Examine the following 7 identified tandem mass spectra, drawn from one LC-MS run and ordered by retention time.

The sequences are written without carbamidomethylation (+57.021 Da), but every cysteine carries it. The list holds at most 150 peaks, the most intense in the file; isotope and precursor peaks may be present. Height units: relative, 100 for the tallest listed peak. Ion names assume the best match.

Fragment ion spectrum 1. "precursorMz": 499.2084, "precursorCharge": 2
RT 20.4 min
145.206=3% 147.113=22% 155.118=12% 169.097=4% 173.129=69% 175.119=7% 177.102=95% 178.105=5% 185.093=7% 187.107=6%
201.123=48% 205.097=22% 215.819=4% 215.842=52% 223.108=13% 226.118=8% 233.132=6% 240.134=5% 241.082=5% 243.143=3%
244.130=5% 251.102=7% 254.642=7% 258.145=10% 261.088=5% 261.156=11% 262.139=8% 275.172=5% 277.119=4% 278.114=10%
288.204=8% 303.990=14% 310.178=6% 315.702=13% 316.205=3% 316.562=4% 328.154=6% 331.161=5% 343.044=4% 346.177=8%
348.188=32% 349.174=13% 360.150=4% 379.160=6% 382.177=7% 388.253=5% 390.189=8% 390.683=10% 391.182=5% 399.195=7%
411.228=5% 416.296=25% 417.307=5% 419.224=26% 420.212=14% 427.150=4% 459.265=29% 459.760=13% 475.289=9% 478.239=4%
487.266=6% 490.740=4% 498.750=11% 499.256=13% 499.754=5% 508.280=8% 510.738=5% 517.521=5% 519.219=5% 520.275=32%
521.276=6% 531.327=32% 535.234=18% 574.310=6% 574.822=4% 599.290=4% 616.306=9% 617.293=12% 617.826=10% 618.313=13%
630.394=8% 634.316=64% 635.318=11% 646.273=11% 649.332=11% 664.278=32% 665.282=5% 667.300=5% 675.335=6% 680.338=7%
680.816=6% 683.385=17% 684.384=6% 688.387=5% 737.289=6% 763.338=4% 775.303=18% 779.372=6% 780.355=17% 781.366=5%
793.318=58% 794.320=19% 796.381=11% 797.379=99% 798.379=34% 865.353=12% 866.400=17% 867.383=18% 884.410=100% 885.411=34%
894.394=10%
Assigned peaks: 147.113 y1, 177.102 a2, 178.105 a2 iso1, 205.097 b2, 244.130 y2-H2O, 262.139 y2, 331.161 y3-H2O, 349.174 y3, 420.212 y4, 535.234 y5, 646.273 y6-H2O, 664.278 y6, 665.282 y6 iso1, 775.303 y7-H2O, 793.318 y7, 794.320 y7 iso1
Ranked matches:
1. GFEEDASDK (prob. 99%)
Theoretical neutral mass: 996.4036 Da
Mass error: -1.4 ppm
Explained intensity: 21%
Apparently also in the isolation window: LSYNTASNK/2 at m/z 499.25, with 201.123 b2, 261.156 y2, 348.188 y3, 419.224 y4, 520.275 y5, 634.316 y6, 797.379 y7, 884.410 y8

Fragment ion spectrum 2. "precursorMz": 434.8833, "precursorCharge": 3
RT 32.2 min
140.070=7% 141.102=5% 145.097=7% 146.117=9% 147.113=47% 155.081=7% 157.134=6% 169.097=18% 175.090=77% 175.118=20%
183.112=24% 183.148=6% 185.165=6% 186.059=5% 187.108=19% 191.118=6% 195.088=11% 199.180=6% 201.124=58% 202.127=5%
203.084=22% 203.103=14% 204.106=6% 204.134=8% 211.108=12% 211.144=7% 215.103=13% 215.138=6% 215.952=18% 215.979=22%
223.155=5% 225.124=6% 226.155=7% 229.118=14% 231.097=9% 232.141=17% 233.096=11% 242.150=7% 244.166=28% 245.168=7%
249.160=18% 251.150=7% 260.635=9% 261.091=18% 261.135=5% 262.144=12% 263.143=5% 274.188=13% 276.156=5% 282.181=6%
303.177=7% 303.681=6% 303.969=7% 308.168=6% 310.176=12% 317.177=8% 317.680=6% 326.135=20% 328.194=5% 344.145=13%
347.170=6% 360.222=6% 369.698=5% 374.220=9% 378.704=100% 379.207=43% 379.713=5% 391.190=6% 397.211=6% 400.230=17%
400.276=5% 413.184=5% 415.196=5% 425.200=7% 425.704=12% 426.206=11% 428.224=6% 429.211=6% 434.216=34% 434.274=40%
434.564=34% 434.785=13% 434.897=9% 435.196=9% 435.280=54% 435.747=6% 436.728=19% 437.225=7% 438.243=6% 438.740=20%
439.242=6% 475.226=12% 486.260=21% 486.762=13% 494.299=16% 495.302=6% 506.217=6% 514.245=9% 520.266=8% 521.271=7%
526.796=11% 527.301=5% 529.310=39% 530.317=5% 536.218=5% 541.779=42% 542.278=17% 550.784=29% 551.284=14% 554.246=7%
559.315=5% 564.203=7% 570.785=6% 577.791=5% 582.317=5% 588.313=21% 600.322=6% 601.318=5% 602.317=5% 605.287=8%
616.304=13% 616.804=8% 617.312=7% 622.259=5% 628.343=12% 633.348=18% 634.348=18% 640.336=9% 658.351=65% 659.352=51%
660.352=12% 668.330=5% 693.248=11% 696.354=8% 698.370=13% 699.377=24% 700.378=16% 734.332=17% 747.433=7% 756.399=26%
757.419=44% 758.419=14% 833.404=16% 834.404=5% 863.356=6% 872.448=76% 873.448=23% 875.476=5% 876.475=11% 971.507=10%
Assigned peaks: 147.113 y1, 175.090 a2, 203.084 b2, 226.155 y2-H2O, 244.166 y2, 245.168 y2 iso1, 326.135 int. EVD-H2O, 344.145 int. EVD, 413.184 b4-H2O, 415.196 int. EER, 429.211 parent-NH3+++, 436.728 y7++, 486.260 y8++, 486.762 y8++ iso1, 529.310 y4, 530.317 y4 iso1, 541.779 y9-H2O++, 542.278 y9-H2O++ iso1, 550.784 y9++, 551.284 y9++ iso1, 616.304 y10++, 616.804 y10++ iso1, 640.336 y5-H2O, 658.351 y5, 757.419 y6, 758.419 y6 iso1, 872.448 y7, 873.448 y7 iso1, 971.507 y8
Ranked matches:
1. AMEVDVEERPK (prob. 99%)
Theoretical neutral mass: 1301.6286 Da
Mass error: -0.4 ppm
Explained intensity: 32%
Apparently also in the isolation window: IPALQDGR/2 at m/z 435.25, with 175.118 y1, 211.144 b2, 232.141 y2, 282.181 b3, 347.170 y3, 475.226 y4, 588.313 y5, 659.352 y6, 756.399 y7

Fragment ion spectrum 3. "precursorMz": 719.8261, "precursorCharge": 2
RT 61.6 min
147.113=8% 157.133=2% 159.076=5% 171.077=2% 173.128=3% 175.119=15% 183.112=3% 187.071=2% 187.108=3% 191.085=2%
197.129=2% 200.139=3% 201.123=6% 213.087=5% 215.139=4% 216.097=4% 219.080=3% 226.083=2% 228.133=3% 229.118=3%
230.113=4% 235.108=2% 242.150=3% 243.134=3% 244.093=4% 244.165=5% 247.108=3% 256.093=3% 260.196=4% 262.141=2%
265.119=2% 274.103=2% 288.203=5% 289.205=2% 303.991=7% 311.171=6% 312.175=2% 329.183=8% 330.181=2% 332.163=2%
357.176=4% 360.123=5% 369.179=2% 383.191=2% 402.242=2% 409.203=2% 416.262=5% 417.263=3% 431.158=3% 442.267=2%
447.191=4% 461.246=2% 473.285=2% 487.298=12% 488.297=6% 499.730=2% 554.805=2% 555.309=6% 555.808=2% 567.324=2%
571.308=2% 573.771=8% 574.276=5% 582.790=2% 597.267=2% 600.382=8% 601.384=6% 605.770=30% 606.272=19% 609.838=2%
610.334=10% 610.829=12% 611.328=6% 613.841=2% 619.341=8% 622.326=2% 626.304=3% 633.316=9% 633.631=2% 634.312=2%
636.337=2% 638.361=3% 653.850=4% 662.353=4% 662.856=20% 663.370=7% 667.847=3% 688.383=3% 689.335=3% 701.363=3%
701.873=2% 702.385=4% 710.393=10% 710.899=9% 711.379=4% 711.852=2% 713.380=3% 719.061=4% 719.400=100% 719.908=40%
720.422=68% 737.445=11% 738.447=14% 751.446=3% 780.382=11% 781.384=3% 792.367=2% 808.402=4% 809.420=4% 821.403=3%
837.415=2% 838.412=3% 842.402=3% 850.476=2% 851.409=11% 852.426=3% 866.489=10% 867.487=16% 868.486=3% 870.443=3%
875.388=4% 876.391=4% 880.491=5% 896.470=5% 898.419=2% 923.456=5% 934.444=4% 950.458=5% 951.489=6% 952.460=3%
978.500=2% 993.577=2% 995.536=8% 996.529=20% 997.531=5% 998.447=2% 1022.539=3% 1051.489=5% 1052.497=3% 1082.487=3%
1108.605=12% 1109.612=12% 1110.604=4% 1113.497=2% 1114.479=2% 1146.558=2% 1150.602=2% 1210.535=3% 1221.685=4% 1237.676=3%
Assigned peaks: 175.119 y1, 201.123 a2, 229.118 b2, 288.203 y2, 289.205 y2 iso1, 402.242 y3, 473.285 y4, 499.730 y8++, 573.771 y10-CH4SO++, 574.276 y10-CH4SO++ iso1, 605.770 y10++, 606.272 y10++ iso1, 633.316 y5, 780.382 y6, 781.384 y6 iso1, 998.447 y8, 1210.535 y10
Ranked matches:
1. LDPDM(ox)AFCANIR (prob. 99%)
Theoretical neutral mass: 1437.6381 Da
Mass error: -0.3 ppm
Explained intensity: 14%

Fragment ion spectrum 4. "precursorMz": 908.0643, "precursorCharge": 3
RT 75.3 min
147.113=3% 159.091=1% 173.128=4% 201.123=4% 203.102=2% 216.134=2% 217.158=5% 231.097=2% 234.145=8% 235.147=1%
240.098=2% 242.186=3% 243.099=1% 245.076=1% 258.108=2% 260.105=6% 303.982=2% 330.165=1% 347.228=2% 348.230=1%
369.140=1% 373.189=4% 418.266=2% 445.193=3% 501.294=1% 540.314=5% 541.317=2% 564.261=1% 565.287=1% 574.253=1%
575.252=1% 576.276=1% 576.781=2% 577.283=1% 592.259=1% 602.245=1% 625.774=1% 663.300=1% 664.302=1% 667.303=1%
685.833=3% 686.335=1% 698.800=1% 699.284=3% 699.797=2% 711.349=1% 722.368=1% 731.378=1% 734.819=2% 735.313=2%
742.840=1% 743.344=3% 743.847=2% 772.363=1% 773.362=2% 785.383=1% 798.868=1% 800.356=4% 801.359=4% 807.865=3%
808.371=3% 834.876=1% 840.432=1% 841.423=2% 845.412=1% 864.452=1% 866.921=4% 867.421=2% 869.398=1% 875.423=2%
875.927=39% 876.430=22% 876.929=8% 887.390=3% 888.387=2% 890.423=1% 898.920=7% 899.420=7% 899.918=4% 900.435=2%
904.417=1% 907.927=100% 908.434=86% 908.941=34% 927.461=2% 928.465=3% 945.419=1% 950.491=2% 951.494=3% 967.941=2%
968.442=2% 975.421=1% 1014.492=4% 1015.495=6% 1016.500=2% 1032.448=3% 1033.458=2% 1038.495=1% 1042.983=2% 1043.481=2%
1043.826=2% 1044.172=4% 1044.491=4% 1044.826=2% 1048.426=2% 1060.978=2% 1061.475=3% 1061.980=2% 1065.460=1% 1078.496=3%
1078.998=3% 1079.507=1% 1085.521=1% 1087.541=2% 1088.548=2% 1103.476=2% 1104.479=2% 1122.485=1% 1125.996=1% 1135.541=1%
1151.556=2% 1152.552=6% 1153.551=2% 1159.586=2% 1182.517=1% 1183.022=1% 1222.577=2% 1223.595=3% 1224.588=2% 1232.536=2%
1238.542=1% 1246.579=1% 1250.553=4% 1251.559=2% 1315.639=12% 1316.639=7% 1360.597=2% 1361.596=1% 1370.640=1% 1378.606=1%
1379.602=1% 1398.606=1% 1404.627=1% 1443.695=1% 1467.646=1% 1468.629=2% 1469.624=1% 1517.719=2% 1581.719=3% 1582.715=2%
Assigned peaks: 147.113 y1, 159.091 immonium W, 203.102 a2, 231.097 b2, 347.228 y3, 348.230 y3 iso1, 602.245 b5, 625.774 y11++, 785.383 y7, 945.419 y8, 967.941 y17++, 968.442 y17++ iso1, 1032.448 y9, 1033.458 y9 iso1, 1060.978 y19++, 1061.475 y19++ iso1, 1061.980 y19++ iso2, 1103.476 y10, 1104.479 y10 iso1, 1182.517 y21++, 1183.022 y21++ iso1, 1232.536 y11-H2O, 1250.553 y11, 1251.559 y11 iso1, 1360.597 y12-H2O, 1361.596 parent++, 1378.606 y12, 1379.602 y12 iso1
Ranked matches:
1. TEQNEGEGAEWLQFASCGEDHTVK (prob. 90%)
Theoretical neutral mass: 2721.1613 Da
Mass error: +3.6 ppm
Explained intensity: 8%
Apparently also in the isolation window: SIEDFAHSSFQM(ox)ALSK/2 at m/z 907.43, with 201.123 b2, 234.145 y2, 330.165 b3, 418.266 y4, 445.193 b4, 592.259 b5, 663.300 b6, 800.356 b7, 840.432 y7, 887.390 b8, 927.461 y8, 1014.492 y9, 1151.556 y10

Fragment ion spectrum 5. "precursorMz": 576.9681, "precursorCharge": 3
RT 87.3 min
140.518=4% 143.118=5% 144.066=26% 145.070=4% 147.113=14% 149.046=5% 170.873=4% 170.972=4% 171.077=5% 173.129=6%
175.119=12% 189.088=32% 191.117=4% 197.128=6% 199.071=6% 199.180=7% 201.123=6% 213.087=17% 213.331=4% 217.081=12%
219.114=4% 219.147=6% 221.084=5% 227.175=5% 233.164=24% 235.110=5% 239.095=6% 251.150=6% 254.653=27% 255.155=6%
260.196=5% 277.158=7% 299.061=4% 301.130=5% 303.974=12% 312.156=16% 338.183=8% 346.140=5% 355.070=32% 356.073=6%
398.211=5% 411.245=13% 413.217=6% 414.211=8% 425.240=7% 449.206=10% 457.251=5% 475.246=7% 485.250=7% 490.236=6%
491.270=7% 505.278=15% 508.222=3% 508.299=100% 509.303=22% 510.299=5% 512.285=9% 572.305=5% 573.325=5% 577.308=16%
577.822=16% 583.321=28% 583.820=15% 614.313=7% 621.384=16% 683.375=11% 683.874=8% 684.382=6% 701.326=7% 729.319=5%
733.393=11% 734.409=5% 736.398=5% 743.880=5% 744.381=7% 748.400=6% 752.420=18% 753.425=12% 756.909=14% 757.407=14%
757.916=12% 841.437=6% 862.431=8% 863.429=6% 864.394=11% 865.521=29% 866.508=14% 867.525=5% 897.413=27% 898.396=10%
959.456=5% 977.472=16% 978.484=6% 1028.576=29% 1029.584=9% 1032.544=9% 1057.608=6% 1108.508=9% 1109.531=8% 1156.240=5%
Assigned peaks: 173.129 int. SI-CO, 175.119 y1, 189.088 a2, 199.071 b2-H2O, 201.123 int. SI, 217.081 b2, 235.110 int. FS, 251.150 int. IH, 254.653 y4++, 255.155 y4++ iso1, 301.130 int. HY, 338.183 int. SIH, 346.140 b3-H2O, 411.245 y3, 414.211 int. IHY, 485.250 int. FSIH, 491.270 y4-NH3, 508.299 y4, 509.303 y4 iso1, 583.321 y9++, 583.820 y9++ iso1, 621.384 y5, 683.375 y11++, 683.874 y11++ iso1, 701.326 b6, 748.400 y12-NH3++, 752.420 y6, 753.425 y6 iso1, 756.909 y12++, 757.407 y12++ iso1, 864.394 b7, 865.521 y7, 959.456 b8-H2O, 977.472 b8, 978.484 b8 iso1, 1028.576 y8, 1029.584 y8 iso1, 1108.508 b9
Ranked matches:
1. DTFSIHYLMLPHVR (prob. 99%)
Theoretical neutral mass: 1727.8817 Da
Mass error: +0.4 ppm
Explained intensity: 51%

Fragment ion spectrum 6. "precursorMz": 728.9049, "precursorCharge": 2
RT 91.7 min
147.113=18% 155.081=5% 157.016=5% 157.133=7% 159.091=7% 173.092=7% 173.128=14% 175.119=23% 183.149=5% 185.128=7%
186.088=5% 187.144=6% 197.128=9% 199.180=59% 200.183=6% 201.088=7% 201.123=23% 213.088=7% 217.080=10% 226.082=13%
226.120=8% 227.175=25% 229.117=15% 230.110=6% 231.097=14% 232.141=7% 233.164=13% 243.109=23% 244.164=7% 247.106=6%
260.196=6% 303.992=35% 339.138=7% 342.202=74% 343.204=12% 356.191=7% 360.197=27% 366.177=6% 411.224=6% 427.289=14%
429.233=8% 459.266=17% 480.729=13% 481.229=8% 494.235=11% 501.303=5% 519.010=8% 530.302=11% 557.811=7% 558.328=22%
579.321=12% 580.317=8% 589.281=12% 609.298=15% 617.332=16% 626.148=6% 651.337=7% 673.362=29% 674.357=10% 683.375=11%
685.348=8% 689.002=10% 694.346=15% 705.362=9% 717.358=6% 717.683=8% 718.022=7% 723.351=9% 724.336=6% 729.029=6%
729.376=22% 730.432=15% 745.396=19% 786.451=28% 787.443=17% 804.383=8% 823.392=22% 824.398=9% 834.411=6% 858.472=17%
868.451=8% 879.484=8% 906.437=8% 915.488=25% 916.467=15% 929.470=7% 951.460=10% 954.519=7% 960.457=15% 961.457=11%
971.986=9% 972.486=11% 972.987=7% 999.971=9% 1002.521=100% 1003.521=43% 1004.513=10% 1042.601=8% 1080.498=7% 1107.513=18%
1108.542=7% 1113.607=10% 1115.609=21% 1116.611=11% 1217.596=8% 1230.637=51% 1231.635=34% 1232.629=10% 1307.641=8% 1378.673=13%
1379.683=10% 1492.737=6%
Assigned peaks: 175.119 y1, 186.088 int. GAG, 199.180 a2, 200.183 a2 iso1, 227.175 b2, 232.141 y2, 342.202 b3, 343.204 b3 iso1, 360.197 y4, 429.233 int. LDIS, 459.266 y5, 673.362 y7, 786.451 y8, 915.488 y9, 1002.521 y10, 1003.521 y10 iso1, 1115.609 y11, 1116.611 y11 iso1, 1230.637 y12, 1231.635 y12 iso1, 1232.629 y12 iso2
Ranked matches:
1. LLDISELDVVGAGR (prob. 99%)
Theoretical neutral mass: 1455.7933 Da
Mass error: +1.3 ppm
Explained intensity: 39%

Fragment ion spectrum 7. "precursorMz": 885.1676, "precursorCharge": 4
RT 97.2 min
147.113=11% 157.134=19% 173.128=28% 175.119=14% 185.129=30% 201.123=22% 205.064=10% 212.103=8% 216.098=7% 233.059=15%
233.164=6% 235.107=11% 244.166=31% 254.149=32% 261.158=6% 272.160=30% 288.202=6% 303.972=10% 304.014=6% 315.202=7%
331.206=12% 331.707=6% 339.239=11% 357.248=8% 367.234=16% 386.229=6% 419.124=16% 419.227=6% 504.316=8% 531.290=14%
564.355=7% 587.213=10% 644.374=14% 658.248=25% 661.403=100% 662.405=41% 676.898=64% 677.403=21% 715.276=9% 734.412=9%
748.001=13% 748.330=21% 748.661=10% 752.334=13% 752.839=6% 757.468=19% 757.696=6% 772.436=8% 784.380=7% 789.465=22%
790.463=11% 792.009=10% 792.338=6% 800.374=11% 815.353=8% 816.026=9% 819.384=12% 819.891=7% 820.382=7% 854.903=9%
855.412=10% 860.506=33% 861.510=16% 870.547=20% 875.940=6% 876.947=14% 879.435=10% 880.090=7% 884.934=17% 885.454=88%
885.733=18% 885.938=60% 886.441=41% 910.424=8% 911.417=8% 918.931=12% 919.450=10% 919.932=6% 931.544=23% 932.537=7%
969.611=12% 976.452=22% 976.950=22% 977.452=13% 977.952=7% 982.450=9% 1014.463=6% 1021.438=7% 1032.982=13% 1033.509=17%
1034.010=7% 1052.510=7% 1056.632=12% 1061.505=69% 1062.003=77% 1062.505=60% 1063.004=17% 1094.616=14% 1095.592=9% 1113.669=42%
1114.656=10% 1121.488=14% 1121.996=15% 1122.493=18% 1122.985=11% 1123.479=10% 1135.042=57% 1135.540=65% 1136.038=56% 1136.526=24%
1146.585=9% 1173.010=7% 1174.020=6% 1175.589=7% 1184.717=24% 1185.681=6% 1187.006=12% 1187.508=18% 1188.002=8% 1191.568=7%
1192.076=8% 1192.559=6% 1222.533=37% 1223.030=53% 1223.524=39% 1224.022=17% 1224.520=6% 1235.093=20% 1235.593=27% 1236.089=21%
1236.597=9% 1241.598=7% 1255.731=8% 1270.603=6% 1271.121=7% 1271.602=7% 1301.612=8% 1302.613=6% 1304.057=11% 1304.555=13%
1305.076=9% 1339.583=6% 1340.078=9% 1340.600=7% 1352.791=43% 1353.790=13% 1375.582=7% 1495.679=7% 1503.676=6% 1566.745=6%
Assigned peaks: 173.128 a2, 175.119 y1, 201.123 b2, 288.202 y2, 331.206 y5++, 331.707 y5++ iso1, 564.355 y4, 644.374 y5-NH3, 661.403 y5, 662.405 y5 iso1, 748.001 b19+++, 748.330 b19+++ iso1, 748.661 b19+++ iso2, 772.436 y6-NH3, 789.465 y6, 790.463 y6 iso1, 815.353 b21+++, 860.506 y7, 861.510 y7 iso1, 931.544 y8, 976.452 b9-H2O, 977.452 b9-H2O iso1, 982.450 b17++, 1094.616 y9, 1121.488 b19++, 1121.996 b19++ iso1, 1122.493 b19++ iso2, 1122.985 b19++ iso3, 1187.006 b20++, 1187.508 b20++ iso1, 1188.002 b20++ iso2, 1222.533 b21++, 1223.030 b21++ iso1, 1223.524 b21++ iso2, 1224.022 b21++ iso3, 1304.057 b22++, 1304.555 b22++ iso1, 1339.583 b23++, 1340.078 b23++ iso1
Ranked matches:
1. VTMDDFLTAHHEMGHIQYDMAYAAQPYLLR (prob. 90%)
Theoretical neutral mass: 3536.6316 Da
Mass error: +2.8 ppm
Explained intensity: 29%
Apparently also in the isolation window: LASLFGLDQAAAGHGNEFFQYTAPK/3 at m/z 885.11, with 147.113 y1, 185.129 b2, 244.166 y2, 272.160 b3, 315.202 y3, 1301.612 y11, 1566.745 y14

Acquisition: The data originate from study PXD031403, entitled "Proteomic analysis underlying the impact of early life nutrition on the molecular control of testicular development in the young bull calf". The biological material was derived from Bos taurus. Recorded for this sample: material: testes parenchyma. The protease used was trypsin. Peptides were fragmented with HCD and the spectra were recorded on Q Exactive.